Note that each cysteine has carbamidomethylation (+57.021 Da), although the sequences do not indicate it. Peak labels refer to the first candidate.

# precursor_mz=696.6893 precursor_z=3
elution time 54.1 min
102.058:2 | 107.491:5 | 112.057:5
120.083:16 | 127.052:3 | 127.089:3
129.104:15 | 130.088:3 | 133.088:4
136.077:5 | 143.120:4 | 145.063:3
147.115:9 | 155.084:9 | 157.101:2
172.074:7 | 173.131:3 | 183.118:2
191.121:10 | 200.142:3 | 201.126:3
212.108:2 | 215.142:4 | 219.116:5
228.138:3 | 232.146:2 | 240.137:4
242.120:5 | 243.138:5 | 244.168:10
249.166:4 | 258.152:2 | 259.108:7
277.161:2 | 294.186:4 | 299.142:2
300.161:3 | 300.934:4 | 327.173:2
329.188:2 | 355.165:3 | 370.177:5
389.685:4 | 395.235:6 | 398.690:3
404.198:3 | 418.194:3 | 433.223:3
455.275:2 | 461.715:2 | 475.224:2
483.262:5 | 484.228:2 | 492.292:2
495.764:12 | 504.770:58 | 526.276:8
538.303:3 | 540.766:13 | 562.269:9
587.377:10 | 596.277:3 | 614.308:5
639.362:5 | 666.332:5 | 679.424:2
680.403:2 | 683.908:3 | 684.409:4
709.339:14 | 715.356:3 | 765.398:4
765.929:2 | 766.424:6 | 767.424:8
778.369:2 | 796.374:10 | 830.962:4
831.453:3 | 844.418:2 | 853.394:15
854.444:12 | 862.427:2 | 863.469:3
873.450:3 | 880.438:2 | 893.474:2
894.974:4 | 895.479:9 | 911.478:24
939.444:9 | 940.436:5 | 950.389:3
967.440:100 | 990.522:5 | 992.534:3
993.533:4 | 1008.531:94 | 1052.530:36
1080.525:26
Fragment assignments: 147.115 is y1, 294.186 is y2, 395.235 is y3, 526.276 is y4, 639.362 is y5, 767.424 is y7, 911.478 is y9, 1008.531 is y10, 504.770 is y10++, 433.223 is b3, 562.269 is b4, 709.339 is b5, 796.374 is b6, 398.690 is b6++, 853.394 is b7, 967.440 is b8, 484.228 is b8++, 1080.525 is b9, 540.766 is b9++, 129.104 is y1-H2O, 130.088 is y1-NH3, 277.161 is y2-NH3, 893.474 is y9-H2O, 990.522 is y10-H2O, 495.764 is y10-H2O++, 778.369 is b6-H2O, 389.685 is b6-H2O++, 418.194 is b7-H2O++, 939.444 is a8, 1052.530 is a9, 127.052 is internal SG-H2O, 127.089 is internal PG-CO, 145.063 is internal SG, 155.084 is internal PG, 172.074 is internal GN, 200.142 is internal NI-CO, 228.138 is internal NI, 259.108 is internal SGN, 329.188 is internal SGAL, 370.177 is internal PGSGA, 483.262 is internal PGSGAL, 120.083 is immonium F
Call: RFEEFSGNIPGSGALMTFK
Reliability: 99%
Other contenders: none close
Elemental formula: C94H142N24O28S | Explained intensity: 72% | Cleavages seen: 14 of 18 | Order not fixed by the main ion series: R1-E3, G11-S12, G13-A14

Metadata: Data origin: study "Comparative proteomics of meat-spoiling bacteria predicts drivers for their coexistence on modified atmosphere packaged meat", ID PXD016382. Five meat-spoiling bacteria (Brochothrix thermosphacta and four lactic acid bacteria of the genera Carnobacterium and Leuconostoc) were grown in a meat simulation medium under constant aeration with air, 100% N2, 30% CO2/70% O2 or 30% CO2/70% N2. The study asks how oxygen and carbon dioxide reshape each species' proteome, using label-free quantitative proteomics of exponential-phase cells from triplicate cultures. Proteins were subjected to digestion with trypsin. Instrument used: Q Exactive HF-X. Fragmentation used: HCD.